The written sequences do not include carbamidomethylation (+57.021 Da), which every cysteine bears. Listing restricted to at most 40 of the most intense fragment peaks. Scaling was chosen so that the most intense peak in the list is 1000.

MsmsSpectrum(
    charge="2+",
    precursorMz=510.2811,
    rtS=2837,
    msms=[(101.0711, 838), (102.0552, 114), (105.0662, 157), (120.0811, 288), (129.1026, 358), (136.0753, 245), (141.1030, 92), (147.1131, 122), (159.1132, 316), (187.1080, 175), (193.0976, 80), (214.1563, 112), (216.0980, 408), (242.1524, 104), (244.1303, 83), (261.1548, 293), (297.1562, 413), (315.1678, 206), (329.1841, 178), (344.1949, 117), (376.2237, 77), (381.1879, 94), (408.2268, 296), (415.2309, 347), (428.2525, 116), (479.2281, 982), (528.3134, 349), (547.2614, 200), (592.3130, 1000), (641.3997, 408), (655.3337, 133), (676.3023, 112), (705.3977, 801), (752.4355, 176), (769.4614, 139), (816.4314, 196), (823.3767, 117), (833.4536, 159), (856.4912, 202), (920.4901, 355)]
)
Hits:
* VSQLIAM[Oxidation]NK, probability 99%
Mods: oxidation on M7
Molecular formula: C43H78N12O14S
Intensity explained: 80%
Bond coverage: 7 of 8
Source protein: Mitochondrial COX1 translation regulator PET309 (PET309, P32522)
Species: Saccharomyces cerevisiae
Assignments: y1 +K 147.1131, y2 +N 261.1548, y4 +AM[Oxidation] 479.2281, y5 +I 592.3130, y6 +L 705.3977, y7 +Q 833.4536, y8 +S 920.4901, b2 +VS 187.1080, b3 +Q 315.1678, b4 +L 428.2525, y1-H2O 129.1026, y2-NH3 244.1303, y3-CH4SO 344.1949, y4-CH4SO 415.2309, y5-CH4SO 528.3134, y6-CH4SO 641.3997, y7-CH4SO 769.4614, y7-NH3 816.4314, y8-CH4SO 856.4912, b3-H2O 297.1562, a2 159.1132, internal QL-CO 214.1563, internal SQ 216.0980, internal QL 242.1524, internal SQL 329.1841, imm. Q 101.0711

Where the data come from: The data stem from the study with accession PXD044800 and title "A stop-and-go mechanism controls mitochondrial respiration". Organism(s): Saccharomyces cerevisiae. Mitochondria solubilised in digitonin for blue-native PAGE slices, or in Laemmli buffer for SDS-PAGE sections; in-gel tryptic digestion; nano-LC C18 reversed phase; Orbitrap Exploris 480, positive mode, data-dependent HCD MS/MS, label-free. Enzyme used for proteolysis: trypsin. Instrument | Orbitrap Exploris 480.